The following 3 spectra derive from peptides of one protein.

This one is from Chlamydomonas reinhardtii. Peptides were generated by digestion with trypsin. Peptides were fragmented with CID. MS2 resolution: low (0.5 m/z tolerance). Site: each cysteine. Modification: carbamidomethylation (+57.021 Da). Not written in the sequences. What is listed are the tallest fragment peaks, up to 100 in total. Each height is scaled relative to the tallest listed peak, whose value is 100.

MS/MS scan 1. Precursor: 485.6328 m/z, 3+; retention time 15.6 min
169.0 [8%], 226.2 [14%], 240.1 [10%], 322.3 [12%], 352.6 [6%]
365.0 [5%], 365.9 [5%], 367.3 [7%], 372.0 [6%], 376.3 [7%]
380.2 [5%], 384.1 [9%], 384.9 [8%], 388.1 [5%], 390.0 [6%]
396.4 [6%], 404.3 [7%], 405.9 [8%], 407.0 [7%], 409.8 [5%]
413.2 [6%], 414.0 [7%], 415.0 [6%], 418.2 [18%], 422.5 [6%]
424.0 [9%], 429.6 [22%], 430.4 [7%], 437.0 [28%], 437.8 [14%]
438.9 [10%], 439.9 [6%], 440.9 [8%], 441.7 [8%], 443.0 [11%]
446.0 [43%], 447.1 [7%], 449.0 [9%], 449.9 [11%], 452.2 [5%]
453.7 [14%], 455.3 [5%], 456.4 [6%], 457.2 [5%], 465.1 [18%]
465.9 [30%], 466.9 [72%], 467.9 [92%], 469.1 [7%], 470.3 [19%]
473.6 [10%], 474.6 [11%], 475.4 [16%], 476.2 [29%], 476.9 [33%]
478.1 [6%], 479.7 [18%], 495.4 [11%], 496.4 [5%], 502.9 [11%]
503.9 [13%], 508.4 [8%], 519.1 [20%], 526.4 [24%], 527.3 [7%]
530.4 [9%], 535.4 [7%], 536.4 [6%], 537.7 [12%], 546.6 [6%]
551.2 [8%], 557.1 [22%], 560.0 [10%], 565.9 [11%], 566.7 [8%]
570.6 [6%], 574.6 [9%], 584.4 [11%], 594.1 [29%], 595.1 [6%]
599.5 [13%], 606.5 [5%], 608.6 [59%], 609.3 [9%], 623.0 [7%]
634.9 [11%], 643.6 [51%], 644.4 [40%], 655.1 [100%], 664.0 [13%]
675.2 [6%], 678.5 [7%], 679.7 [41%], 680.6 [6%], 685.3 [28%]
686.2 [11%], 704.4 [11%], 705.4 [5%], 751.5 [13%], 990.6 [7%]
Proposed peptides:
* PAAPKPAAPKPGPKK [99%]
Assignments: 655.1 [b14^2], 608.6 [y12^2], 679.7 [y14^2], 526.4 [y5], 479.7 [precursor-18^3], 465.1 [b5 or b10^2], 751.5 [y7], 704.4 [b8], 240.1 [b3], 560.0 [y11^2], 169.0 [b2], 508.4 [y5-18], 990.6 [y10], 527.3 [y5 M+1], 376.3 [y7^2], 705.4 [b8 M+1]

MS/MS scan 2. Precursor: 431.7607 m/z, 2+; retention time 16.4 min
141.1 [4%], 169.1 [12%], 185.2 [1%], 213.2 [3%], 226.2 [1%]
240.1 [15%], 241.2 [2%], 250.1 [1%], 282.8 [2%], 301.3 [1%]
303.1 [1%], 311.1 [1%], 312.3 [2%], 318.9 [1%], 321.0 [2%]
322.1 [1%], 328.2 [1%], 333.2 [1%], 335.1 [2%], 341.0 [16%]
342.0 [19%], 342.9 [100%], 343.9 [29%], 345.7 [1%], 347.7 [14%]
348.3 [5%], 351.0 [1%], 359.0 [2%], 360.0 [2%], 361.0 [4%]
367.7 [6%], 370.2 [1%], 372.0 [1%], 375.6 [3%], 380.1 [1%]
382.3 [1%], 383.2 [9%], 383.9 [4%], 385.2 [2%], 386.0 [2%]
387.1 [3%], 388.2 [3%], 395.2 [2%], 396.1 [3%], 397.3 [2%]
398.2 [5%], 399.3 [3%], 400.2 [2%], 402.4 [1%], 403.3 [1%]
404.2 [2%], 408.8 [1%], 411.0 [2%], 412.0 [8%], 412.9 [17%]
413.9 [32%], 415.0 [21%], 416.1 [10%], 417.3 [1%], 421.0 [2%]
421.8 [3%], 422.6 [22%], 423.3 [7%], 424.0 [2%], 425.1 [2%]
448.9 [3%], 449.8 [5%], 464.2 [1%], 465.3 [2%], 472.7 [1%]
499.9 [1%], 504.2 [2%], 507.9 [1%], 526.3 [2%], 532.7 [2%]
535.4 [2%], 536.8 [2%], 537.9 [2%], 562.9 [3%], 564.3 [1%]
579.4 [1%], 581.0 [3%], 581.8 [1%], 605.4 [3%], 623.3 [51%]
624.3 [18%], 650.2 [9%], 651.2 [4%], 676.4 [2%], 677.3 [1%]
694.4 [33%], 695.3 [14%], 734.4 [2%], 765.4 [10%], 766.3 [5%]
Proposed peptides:
* PAAPKPGPK [99%]
Assignments: 623.3 [y6], 694.4 [y7], 422.6 [precursor-18^2], 624.3 [y6 M+1], 240.1 [b3], 347.7 [y7^2], 695.3 [y7 M+1], 169.1 [b2], 765.4 [y8], 383.2 [y8^2], 398.2 [y4], 766.3 [y8 M+1], 141.1 [a2], 465.3 [b5]

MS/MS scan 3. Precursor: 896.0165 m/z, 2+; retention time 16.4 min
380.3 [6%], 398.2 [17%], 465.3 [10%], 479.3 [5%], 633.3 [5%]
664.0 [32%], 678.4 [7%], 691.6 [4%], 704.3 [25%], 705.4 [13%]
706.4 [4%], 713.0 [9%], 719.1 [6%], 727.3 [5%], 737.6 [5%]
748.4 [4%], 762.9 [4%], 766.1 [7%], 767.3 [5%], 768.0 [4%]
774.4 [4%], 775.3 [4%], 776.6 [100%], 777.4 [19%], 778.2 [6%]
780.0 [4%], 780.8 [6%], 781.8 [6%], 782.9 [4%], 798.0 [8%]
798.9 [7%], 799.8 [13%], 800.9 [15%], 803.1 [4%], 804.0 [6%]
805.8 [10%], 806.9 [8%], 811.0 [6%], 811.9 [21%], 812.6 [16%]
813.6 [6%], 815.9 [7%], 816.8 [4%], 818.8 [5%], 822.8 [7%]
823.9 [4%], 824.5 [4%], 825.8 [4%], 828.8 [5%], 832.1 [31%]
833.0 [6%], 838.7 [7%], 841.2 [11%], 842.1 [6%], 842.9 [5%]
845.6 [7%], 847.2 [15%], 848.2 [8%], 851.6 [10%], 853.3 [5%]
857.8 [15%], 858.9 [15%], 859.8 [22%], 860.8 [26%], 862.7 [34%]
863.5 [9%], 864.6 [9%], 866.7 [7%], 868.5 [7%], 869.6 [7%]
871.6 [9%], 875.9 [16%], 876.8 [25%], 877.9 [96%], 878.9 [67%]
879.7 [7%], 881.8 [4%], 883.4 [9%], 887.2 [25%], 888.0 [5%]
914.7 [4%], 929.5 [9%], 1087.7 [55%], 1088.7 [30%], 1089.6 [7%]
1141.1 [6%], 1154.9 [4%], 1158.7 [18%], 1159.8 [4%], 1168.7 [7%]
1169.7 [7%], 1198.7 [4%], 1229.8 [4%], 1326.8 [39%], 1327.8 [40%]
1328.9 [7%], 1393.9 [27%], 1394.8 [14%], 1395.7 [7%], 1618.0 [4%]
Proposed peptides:
* PAAPQPAAPKPAAPKPGPK [99%]
Assignments: 776.6 [y16^2], 1087.7 [y11], 1327.8 [y14 M+1], 1326.8 [y14], 862.7 [y9], 664.0 [y14^2], 1088.7 [y11 M+1], 1393.9 [b15], 887.2 [precursor-18^2], 704.3 [b8], 811.9 [y17^2], 1158.7 [y12], 398.2 [y4], 1394.8 [b15 M+1], 705.4 [b8 M+1], 465.3 [b5], 929.5 [b10], 863.5 [y9 M+1], 1168.7 [b13], 380.3 [y4-18], 633.3 [b7], 1229.8 [y13], 748.4 [y8-17], 1159.8 [y12 M+1]

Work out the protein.
Uncharacterized protein (CHLRE_06g285401v5, A0A2K3DPX1).

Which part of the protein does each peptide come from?
PAAPQPAAPKPAAPKPGPK (159-177), PAAPKPAAPKPGPKK (164-178), PAAPKPGPK (169-177).

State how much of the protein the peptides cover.
11%, that is 20 of 178 residues.